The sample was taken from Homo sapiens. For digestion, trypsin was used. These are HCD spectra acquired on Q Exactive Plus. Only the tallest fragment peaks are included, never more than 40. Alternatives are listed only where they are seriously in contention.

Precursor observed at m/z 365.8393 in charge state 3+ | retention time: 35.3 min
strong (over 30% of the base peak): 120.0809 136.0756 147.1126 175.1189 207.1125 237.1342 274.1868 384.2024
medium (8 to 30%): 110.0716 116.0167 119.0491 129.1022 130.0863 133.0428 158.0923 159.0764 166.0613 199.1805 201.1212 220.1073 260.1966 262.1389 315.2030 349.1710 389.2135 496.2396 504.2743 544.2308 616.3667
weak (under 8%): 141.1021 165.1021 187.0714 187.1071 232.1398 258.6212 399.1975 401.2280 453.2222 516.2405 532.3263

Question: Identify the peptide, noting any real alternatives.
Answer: VHFC[+57.0215]YDVR (very high)

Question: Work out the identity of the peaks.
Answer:
imm(Y) 136.0756
y2 274.1868
imm(F) 120.0809
b2 237.1342
y1 175.1189
b3 384.2024
y3 389.2135
imm(H) 110.0716
b4 544.2308
imm(C(cam)) 133.0428
y1-NH3 158.0923
a4 516.2405

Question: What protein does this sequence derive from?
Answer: Osmosensitive cation channel TMEM63C (TMEM63C, Q9P1W3), residues 253 to 260.